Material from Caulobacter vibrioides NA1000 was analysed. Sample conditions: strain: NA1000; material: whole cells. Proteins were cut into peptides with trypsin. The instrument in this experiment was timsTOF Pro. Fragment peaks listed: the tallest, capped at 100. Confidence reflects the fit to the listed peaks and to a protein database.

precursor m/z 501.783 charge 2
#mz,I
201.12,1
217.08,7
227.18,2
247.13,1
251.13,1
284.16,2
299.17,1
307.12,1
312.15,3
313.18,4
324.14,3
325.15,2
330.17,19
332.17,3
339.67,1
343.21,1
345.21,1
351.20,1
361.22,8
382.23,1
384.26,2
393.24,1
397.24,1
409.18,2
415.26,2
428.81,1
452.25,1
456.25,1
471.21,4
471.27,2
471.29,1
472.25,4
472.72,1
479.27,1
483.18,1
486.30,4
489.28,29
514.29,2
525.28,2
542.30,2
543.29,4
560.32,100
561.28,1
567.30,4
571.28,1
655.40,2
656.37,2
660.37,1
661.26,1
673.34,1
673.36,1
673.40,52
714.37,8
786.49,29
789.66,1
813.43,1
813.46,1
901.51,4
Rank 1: TDLLAQVSR, secure
Mods: none | Formula: C42H75N13O15 | Explained intensity: 80% | Cleavages seen: 6 of 8 | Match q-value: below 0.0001 | Source protein: Glutamate synthase [NADPH] large chain (gltB, A0A0H3CDU5) | Taxon: Caulobacter vibrioides | Residues the ladder does not order: V7-R9
Ion assignments: 217.08 = b2; 227.18 = int(LL); 299.17 = int(AQV); 312.15 = b3-H2O; 313.18 = int(LAQ); 330.17 = b3; 343.21 = y3-H2O; 361.22 = y3; 471.27 = y4-H2O; 472.25 = y4-NH3; 489.28 = y4; 514.29 = b5; 542.30 = y5-H2O; 543.29 = y5-NH3; 560.32 = y5; 655.40 = y6-H2O; 656.37 = y6-NH3; 673.40 = y6; 786.49 = y7; 901.51 = y8